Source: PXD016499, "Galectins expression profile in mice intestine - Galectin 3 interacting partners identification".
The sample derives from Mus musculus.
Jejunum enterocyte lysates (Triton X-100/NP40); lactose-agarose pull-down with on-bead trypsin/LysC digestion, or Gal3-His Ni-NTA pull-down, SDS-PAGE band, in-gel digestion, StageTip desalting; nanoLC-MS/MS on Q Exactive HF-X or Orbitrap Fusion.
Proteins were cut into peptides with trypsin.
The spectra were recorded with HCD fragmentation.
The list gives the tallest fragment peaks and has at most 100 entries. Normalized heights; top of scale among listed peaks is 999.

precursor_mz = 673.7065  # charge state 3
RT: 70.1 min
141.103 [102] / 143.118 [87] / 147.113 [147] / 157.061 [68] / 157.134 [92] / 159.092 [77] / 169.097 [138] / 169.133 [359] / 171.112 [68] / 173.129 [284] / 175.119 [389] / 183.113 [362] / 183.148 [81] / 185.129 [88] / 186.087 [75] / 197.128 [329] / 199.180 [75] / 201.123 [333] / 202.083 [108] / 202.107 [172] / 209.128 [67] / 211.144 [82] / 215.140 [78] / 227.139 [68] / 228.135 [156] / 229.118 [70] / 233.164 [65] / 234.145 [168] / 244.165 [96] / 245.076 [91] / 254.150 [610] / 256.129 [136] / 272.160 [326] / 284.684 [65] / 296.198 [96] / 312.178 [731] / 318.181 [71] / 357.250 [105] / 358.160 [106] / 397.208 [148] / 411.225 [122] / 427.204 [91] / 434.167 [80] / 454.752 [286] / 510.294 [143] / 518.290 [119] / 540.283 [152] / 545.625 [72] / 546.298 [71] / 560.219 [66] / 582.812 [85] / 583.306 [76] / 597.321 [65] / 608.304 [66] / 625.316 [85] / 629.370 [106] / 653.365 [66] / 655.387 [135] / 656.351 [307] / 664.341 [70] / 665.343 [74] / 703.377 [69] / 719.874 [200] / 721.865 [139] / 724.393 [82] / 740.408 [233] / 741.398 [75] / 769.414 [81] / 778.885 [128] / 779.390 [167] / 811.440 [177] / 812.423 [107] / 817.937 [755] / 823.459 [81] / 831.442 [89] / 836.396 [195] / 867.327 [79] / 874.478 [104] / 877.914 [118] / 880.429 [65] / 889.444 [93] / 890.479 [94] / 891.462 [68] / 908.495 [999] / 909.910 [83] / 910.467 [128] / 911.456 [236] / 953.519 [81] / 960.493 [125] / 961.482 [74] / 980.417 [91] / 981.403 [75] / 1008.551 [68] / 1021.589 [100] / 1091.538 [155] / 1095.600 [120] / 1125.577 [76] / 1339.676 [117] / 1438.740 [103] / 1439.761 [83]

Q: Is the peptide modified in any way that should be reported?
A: No, none.

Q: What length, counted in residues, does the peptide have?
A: Number of residues: 19.

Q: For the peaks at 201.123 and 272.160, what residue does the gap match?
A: Observed difference: 71.037. Matching residue: alanine (A). Residue mass: 71.037.

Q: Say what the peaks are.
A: 147.113 = y1, 173.129 = a2, 183.113 = b2-H2O, 201.123 = b2, 234.145 = y2, 244.165 = a3, 254.150 = b3-H2O, 272.160 = b3, 296.198 = PVV internal, 397.208 = y3, 411.225 = PVVD internal, 510.294 = y4, 625.316 = y5, 719.874 = y13^2+, 724.393 = y6, 769.414 = y14^2+, 817.937 = y15^2+, 823.459 = y7, 874.478 = y16^2+, 953.519 = y18^2+, 1095.600 = y10, 1339.676 = y12, 1438.740 = y13

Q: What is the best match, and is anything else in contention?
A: ISALPVVDESGKVVDIYSK [99%]
Apparently also in the isolation window: ANTM[Oxidation]SNYSLLPASLLDHR [z=3] - 175.119 = y1, 186.087 = b2, 312.178 = y2, 427.204 = y3, 740.408 = y6, 811.440 = y7, 908.495 = y8